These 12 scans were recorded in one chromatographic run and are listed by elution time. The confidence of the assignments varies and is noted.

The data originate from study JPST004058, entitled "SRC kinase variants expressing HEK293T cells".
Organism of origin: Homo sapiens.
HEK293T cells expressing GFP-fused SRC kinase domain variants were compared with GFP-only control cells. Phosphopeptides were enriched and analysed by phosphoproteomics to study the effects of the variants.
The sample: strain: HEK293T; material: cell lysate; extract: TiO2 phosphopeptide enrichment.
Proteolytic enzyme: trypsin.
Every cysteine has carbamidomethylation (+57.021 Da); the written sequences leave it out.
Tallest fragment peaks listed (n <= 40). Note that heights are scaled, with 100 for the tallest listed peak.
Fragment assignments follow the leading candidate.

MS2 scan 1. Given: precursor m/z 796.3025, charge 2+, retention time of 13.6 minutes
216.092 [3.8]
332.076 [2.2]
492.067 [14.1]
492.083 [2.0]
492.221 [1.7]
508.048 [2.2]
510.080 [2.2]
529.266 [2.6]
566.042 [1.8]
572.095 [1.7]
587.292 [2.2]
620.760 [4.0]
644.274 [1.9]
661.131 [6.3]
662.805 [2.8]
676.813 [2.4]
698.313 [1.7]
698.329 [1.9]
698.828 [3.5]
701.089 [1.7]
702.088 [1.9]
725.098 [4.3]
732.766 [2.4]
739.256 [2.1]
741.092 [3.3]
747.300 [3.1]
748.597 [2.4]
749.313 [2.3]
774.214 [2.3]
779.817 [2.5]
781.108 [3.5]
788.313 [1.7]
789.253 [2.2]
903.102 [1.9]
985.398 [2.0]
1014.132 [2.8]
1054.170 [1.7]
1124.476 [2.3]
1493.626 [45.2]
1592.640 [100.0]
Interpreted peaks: 529.266 (y5-98), 747.300 (prec-98^2)
Suggested sequence: AGGS(ph)PASYHGSTS(ph)PR [unlikely] or AGGSPASY(ph)HGSTS(ph)PR [unlikely] or AGGS(ph)PASYHGS(ph)TSPR [unlikely]
Positional isomers that this scan does not fully resolve.

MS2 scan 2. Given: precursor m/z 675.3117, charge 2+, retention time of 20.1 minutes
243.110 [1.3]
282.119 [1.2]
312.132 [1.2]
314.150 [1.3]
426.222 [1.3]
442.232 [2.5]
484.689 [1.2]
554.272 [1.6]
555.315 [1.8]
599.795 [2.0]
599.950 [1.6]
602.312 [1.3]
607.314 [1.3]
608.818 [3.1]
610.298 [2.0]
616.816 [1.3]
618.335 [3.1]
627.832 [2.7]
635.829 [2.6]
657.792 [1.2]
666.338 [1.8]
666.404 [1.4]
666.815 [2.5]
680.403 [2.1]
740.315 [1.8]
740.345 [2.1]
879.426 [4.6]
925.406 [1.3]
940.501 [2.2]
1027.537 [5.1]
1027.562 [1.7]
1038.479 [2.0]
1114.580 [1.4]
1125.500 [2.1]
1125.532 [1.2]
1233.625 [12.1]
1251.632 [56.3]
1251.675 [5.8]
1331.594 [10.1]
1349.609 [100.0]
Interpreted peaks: 312.132 (b3), 442.232 (y4-98), 555.315 (y5-98), 610.298 (b6), 740.315 (y6), 879.426 (b9-98), 925.406 (y8), 940.501 (y9-98), 1027.537 (y10-98), 1038.479 (y9), 1114.580 (y11-98), 1125.532 (y10), 1349.609 (prec)
Suggested sequence: HSSLGQSLS(ph)PEK [probable] or HSSLGQS(ph)LSPEK [unlikely]
Positional isomers that this scan does not fully resolve.
Monoisotopic mass: 1348.6024 Da
Error: +4.8 ppm
Source protein: Retroelement silencing factor 1 (RESF1, Q9HCM1)

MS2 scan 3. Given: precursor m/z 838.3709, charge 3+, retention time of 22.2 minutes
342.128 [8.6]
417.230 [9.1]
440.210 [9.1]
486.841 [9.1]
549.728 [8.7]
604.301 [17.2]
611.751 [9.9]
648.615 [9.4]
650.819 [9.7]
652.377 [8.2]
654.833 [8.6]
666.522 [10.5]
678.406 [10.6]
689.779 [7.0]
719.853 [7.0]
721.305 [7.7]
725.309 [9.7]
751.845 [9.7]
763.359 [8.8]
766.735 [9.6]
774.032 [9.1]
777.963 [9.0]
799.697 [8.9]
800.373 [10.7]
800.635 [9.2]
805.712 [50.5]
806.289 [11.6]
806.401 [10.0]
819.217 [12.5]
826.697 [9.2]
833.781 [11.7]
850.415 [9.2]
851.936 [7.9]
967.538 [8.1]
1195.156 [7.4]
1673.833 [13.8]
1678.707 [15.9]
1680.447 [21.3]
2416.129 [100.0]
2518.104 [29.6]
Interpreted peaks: 604.301 (y5), 611.751 (y10^2), 652.377 (b6), 654.833 (b13-98^2), 689.779 (y12-98^2), 725.309 (y13-98^2), 805.712 (prec-98^3)
Suggested sequence: AVRPEVNTVASS(ph)DEVCDGDREK [possible] or AVRPEVNTVAS(ph)SDEVCDGDREK [unlikely]
Positional isomers that this scan does not fully resolve.
Source protein: Lysine-specific demethylase PHF2 (PHF2, O75151)

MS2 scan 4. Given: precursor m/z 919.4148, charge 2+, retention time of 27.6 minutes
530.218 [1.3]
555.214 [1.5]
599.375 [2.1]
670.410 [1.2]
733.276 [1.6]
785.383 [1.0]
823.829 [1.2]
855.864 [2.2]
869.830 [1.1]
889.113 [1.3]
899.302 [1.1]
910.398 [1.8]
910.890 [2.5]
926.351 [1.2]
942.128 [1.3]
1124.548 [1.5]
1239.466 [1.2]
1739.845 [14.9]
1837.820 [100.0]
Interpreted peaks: 599.375 (y5), 670.410 (y6), 733.276 (b12^2), 910.398 (prec-18^2), 910.890 (prec-17^2), 1239.466 (b10), 1837.820 (prec)
Suggested sequence: KNQDEES(ph)QEAPELLK [possible]

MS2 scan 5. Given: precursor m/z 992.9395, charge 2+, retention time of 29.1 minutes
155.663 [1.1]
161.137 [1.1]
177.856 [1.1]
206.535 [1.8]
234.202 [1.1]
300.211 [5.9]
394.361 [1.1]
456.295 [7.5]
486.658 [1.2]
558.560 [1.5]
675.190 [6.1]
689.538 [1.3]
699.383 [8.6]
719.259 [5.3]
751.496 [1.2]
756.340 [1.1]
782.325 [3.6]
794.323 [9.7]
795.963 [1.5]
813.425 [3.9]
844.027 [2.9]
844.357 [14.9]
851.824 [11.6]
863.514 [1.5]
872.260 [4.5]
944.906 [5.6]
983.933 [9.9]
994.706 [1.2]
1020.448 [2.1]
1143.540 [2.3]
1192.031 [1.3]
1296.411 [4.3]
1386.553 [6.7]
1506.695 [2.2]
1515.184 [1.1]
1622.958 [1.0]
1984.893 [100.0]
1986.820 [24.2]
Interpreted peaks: 456.295 (y4), 699.383 (y6), 813.425 (y7), 844.357 (b7), 983.933 (prec-18^2), 1984.893 (prec)
Suggested sequence: GEVITTY(ph)CPANNEPIAR [likely] or GEVITT(ph)YCPANNEPIAR [unlikely] or GEVIT(ph)TYCPANNEPIAR [unlikely]
Positional isomers that this scan does not fully resolve.
Source protein: Alpha-aminoadipic semialdehyde dehydrogenase (ALDH7A1, P49419)

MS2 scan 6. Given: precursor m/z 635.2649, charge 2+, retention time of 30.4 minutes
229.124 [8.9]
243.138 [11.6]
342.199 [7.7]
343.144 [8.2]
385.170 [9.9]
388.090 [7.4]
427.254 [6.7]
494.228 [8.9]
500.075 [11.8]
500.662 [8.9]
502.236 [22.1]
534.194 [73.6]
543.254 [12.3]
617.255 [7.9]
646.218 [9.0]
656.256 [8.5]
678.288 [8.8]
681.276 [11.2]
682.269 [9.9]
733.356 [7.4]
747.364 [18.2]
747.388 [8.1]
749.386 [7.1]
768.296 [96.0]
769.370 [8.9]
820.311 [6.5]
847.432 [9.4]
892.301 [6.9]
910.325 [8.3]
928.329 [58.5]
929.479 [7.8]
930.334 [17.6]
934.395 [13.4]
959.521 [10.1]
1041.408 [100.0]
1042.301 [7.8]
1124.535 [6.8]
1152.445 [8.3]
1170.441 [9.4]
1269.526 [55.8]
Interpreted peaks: 342.199 (b3), 388.090 (internal SGY(ph)), 502.236 (b4), 534.194 (y4), 681.276 (y5), 768.296 (y6), 910.325 (y7-18), 928.329 (y7), 1041.408 (y8), 1152.445 (y9-18), 1170.441 (y9), 1269.526 (prec)
Suggested sequence: VELCSFSGY(ph)K [confident]
Monoisotopic mass: 1268.5148 Da
Error: +0.3 ppm
Source protein: Large ribosomal subunit protein eL24 (RPL24, P83731)

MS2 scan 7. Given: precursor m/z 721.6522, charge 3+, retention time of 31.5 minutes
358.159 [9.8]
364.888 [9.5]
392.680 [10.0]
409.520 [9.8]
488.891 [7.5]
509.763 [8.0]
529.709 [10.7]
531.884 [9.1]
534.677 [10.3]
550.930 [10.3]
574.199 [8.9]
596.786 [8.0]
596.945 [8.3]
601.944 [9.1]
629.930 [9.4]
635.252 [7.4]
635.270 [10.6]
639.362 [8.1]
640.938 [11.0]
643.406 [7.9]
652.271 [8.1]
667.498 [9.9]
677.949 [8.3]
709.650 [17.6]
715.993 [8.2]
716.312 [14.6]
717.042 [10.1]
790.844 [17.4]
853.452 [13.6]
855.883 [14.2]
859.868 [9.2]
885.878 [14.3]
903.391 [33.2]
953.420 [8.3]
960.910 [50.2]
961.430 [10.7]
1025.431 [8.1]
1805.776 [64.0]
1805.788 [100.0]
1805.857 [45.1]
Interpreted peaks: 358.159 (b3), 639.362 (y5), 640.938 (y15^3), 790.844 (y12^2), 853.452 (y7), 903.391 (y14^2), 960.910 (y15^2), 1025.431 (y16^2), 1805.788 (y14)
Suggested sequence: IEDPQYGTYY(ph)VDHLNQK [unlikely] or IEDPQY(ph)GTYYVDHLNQK [unlikely] or IEDPQYGTY(ph)YVDHLNQK [unlikely]
Positional isomers that this scan does not fully resolve.
Source protein: Membrane-associated guanylate kinase, WW and PDZ domain-containing protein 3 (MAGI3, Q5TCQ9)

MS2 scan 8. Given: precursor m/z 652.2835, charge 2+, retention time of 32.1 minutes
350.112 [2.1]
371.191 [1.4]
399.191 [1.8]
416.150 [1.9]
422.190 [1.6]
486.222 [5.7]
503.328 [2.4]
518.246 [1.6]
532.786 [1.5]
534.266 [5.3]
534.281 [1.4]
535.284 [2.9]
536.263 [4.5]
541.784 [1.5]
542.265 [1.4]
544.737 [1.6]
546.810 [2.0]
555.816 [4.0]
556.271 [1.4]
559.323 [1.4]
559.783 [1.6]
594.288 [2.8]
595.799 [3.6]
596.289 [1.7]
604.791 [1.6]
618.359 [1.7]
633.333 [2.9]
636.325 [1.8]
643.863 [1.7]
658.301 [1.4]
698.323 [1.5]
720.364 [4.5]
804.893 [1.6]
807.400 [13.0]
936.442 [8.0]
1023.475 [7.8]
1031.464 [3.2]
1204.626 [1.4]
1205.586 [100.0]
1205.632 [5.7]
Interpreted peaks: 350.112 (b3-18), 399.191 (b4-98), 486.222 (b5-98), 534.266 (y4), 559.783 (y10-18^2), 633.333 (y5), 720.364 (y6), 807.400 (y7), 936.442 (y8), 1023.475 (y9), 1031.464 (b10-98)
Suggested sequence: S(ph)LSESSVIMDR [confident]
Monoisotopic mass: 1302.5527 Da
Error: -0.2 ppm
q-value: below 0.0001
Source protein: Zinc finger protein 106 (ZNF106, Q9H2Y7)

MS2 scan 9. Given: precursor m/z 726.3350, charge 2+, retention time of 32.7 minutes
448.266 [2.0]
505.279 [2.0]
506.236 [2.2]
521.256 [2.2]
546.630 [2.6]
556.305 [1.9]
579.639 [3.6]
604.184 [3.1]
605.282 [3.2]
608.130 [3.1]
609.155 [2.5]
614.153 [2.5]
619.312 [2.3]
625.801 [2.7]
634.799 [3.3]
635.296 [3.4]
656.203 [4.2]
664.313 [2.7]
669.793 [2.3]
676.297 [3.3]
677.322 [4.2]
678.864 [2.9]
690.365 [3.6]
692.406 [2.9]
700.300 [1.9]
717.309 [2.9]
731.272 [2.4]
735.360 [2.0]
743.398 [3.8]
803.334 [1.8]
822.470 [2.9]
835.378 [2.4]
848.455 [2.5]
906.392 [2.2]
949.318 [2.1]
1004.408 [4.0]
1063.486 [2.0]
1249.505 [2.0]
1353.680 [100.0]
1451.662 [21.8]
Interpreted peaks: 448.266 (y4), 506.236 (b5-98), 619.312 (b6-98), 669.793 (y12^2), 690.365 (b7-98), 717.309 (b6), 735.360 (y7), 848.455 (y8), 1004.408 (b9), 1451.662 (prec)
Suggested sequence: IS(ph)DAHLADTMIGK [probable]
Monoisotopic mass: 1450.6527 Da
Error: +1.9 ppm
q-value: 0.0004
Source protein: Spindlin-1 (SPIN1, Q9Y657)

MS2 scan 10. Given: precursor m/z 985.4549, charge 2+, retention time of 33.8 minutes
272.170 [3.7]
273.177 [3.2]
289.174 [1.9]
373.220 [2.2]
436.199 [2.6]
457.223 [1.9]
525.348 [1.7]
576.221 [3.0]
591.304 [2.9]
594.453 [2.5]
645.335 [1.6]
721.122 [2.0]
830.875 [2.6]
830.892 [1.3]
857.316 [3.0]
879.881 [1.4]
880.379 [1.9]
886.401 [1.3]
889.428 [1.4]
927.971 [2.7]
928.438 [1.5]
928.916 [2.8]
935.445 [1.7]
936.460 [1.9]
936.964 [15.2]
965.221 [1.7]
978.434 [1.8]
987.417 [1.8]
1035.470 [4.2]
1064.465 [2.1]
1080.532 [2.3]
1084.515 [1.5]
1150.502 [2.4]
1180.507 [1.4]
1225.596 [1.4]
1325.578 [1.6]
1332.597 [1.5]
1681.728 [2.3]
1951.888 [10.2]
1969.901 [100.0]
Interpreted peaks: 272.170 (y2), 373.220 (y3), 525.348 (b5), 645.335 (y6), 889.428 (y8-17), 936.460 (prec-98^2), 1035.470 (y9), 1064.465 (b9), 1080.532 (b10-98), 1150.502 (y10), 1325.578 (b11), 1681.728 (b15-17), 1969.901 (prec)
Suggested sequence: VLLQAS(ph)QDENFGNTTPR [probable]
Monoisotopic mass: 1968.8942 Da
Error: +0.5 ppm
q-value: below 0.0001
Source protein: Nuclear pore complex protein Nup107 (NUP107, P57740)

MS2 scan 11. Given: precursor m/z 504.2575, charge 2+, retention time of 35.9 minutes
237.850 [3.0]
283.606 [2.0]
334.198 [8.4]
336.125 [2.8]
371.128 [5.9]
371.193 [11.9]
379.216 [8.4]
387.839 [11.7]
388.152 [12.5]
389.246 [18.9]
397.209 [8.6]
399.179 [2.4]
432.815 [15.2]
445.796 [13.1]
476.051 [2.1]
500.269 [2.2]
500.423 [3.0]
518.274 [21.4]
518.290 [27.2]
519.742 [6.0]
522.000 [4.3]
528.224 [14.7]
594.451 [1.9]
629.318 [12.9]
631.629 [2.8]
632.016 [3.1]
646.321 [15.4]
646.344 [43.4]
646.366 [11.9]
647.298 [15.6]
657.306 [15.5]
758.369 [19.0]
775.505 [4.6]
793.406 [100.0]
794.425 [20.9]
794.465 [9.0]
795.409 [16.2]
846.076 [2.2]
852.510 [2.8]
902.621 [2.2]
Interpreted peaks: 371.193 (internal QEL), 389.246 (y3), 397.209 (y6^2), 500.269 (y4-18), 518.274 (y4), 629.318 (y5-17), 646.344 (y5), 793.406 (y6)
Suggested sequence: DVFQELEK [confident]
Monoisotopic mass: 1006.4971 Da
Error: +3.3 ppm
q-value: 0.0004
Source protein: Kynureninase (KYNU, Q16719)

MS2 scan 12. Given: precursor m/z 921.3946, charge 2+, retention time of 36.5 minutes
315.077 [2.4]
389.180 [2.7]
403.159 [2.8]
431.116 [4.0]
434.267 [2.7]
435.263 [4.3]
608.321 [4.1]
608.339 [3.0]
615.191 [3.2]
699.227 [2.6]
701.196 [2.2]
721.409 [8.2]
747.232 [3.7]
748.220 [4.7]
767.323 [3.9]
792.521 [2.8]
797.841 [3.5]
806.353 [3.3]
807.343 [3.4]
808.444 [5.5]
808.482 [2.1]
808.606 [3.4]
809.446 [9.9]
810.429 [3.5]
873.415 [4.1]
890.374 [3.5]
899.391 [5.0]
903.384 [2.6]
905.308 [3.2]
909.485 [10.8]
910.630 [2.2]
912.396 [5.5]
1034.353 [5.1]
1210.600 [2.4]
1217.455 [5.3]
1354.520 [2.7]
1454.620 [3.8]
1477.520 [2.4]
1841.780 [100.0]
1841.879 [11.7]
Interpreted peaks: 403.159 (internal DWT), 434.267 (y4), 608.321 (y6), 721.409 (y7), 747.232 (b6), 797.841 (y14-17^2), 806.353 (y14^2), 808.444 (y8), 909.485 (y9), 912.396 (prec-18^2), 1034.353 (b8), 1210.600 (y11), 1841.780 (prec)
Suggested sequence: TESAY(ph)DWTSLSSSSIK [probable] or TES(ph)AYDWTSLSSSSIK [unlikely]
Positional isomers that this scan does not fully resolve.
Monoisotopic mass: 1840.7768 Da
Error: -1.2 ppm
Source protein: Ras-associated and pleckstrin homology domains-containing protein 1 (RAPH1, Q70E73)